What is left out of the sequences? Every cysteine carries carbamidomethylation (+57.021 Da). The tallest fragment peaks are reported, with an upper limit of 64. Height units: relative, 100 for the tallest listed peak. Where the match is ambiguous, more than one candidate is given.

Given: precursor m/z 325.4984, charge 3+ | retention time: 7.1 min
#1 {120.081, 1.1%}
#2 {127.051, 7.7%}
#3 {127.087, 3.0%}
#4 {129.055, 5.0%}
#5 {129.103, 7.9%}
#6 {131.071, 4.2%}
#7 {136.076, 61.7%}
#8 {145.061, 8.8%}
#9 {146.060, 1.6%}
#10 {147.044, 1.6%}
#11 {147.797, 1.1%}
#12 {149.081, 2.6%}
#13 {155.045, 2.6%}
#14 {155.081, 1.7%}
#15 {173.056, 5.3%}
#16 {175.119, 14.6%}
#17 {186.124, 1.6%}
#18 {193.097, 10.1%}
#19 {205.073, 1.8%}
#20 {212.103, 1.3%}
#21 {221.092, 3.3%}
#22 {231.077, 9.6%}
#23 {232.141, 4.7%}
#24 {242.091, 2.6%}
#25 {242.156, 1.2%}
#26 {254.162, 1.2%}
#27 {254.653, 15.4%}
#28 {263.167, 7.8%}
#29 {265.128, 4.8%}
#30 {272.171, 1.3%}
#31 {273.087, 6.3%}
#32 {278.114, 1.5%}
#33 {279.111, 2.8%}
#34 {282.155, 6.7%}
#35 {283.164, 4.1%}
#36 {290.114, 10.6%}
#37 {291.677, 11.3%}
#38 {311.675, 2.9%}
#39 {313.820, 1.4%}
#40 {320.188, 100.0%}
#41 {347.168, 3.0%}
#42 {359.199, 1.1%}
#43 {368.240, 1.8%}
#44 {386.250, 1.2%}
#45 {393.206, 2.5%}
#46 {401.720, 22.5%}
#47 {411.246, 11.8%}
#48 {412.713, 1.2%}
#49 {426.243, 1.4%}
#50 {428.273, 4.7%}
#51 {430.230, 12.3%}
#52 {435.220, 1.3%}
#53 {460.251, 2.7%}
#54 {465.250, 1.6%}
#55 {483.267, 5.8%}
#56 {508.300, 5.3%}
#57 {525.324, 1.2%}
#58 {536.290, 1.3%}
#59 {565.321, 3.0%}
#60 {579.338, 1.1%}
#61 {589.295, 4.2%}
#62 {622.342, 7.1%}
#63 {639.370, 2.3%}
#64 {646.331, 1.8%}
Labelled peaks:
* 127.087 = internal GP-CO
* 136.076 = imm. Y
* 145.061 = a(2)
* 155.045 = b(2)-H2O
* 155.081 = internal GP
* 173.056 = b(2)
* 175.119 = y(1)
* 193.097 = internal GY-CO
* 212.103 = internal GGP
* 221.092 = internal GY
* 254.162 = internal PR
* 254.653 = y(4)-NH3++
* 263.167 = y(4)++
* 278.114 = internal GYG
* 283.164 = y(5)-NH3++
* 291.677 = y(5)++
* 311.675 = y(6)-NH3++
* 320.188 = y(6)++
* 393.206 = y(7)-NH3++
* 401.720 = y(7)++
* 411.246 = y(3)-NH3
* 428.273 = y(3)
* 430.230 = y(8)++
* 508.300 = y(4)-NH3
* 525.324 = y(4)
* 565.321 = y(5)-NH3
* 622.342 = y(6)-NH3
* 639.370 = y(6)
First choice: DGYGGPPRR, probability 99%
Mods: none
Explained intensity: 74%
Bond coverage: 7 of 8
Precursor neutral mass: 973.473 Da
Order not fixed by the main ion series: P7-R8

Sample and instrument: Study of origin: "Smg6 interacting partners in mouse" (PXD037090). The sample was taken from Mus musculus. Sample details: material: testis lysate; treatment: immunoprecipitation with anti-SMG6. Protein cleavage by trypsin. Instrument used: LTQ Orbitrap Elite. Fragmentation used: HCD.